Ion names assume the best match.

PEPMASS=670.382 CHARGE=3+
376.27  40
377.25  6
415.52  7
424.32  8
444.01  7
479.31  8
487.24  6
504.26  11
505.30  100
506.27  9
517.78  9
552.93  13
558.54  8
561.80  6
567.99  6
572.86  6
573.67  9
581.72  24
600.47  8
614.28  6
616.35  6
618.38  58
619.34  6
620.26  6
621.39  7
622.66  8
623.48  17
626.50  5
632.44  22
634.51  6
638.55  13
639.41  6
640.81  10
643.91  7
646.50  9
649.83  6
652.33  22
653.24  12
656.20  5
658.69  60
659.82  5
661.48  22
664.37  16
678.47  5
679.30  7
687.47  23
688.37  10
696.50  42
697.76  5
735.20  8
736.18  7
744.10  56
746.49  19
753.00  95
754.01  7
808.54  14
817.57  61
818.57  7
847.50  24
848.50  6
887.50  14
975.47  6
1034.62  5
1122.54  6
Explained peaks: 376.27 (y1); 505.30 (y2); 618.38 (y3); 746.49 (y4); 847.50 (y5); 424.32 (y5 2+); 975.47 (y6); 1122.54 (y7); 561.80 (y7 2+); 626.50 (y8 2+); 887.50 (b6); 1034.62 (b7); 517.78 (b7 2+); 581.72 (b8 2+); 632.44 (b9 2+); 696.50 (b10 2+); 753.00 (b11 2+); 817.57 (b12 2+); 487.24 (y2-H2O); 479.31 (y6-H2O 2+); 552.93 (y7-H2O 2+); 623.48 (b9-H2O 2+); 744.10 (b11-H2O 2+); 808.54 (b12-H2O 2+); 687.47 (b4 or b10-H2O 2+); 664.37 (parent-H2O 3+); 377.25 (y1 M+1); 506.27 (y2 M+1); 619.34 (y3 M+1); 848.50 (y5 M+1)
Peptide call: LK[TMT6plex]ESAEFQTQLEK[TMT6plex]
Conf.: 99%
Calculated mass: 2008.1247 Da
Explained intensity: 68%
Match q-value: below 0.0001
Protein match: Nucleoprotein TPR (TPR, P12270)
Position in protein: 994-1006
Neutral mass: 2008.124 Da
Order not shown by the fragments: L1-A5

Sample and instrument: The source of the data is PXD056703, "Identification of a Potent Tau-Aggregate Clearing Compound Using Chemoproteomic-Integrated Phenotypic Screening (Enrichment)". The biological source of the sample is Homo sapiens. The sample: strain: SH-SY5Y; material: cell lysate; extract: streptavidin enrichment of probe-labelled proteins. The digest was prepared with trypsin. Note that the data were acquired on Orbitrap Fusion Lumos with CID fragmentation. Low-resolution MS/MS; allow 0.5 m/z on fragment masses.